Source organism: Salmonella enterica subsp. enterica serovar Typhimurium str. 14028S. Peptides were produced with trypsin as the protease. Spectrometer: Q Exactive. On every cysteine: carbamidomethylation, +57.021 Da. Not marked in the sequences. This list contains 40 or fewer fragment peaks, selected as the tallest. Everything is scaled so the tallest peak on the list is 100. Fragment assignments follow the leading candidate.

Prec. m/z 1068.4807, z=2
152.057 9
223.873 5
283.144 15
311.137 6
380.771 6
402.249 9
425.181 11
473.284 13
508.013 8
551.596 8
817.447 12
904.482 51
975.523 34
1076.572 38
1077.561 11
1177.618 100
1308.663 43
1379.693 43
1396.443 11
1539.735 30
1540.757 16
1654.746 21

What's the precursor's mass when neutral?
2134.947 Da; that is (m/z − 1.00728) times 2.

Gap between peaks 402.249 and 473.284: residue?
Between the peaks lies a gap of 71.035, matching alanine (A), for which the residue mass is 71.037.

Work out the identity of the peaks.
[(402.249, "y3 +NIR"), (473.284, "y4 +A"), (817.447, "y8"), (904.482, "y9 +S"), (975.523, "y10 +A"), (1076.572, "y11 +T"), (1177.618, "y12 +T"), (1308.663, "y13 +M"), (1379.693, "y14 +A"), (1539.735, "y15 +C"), (1654.746, "y16 +D"), (311.137, "b2 +FY"), (425.181, "b3 +N"), (283.144, "a2")]

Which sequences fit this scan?
FYNGDCAMTTASSGSLANIR - secure

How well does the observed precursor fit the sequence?
m/z (calc) = 1068.4779; error = +2.6 ppm.

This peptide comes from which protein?
sn-glycerol-3-phosphate-binding periplasmic protein UgpB (ugpB, Q7CPK0, Salmonella typhimurium), residues 259 to 278; the same sequence is also encoded elsewhere (other genes: 6).

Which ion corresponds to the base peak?
m/z: 1177.618 | Ion: y12 | Description: the last 12 residues (TTASSGSLANIR), charge 1+

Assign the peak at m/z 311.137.
The identity of the m/z 311.137 peak is b2: the first 2 residues (FY), charge 1+.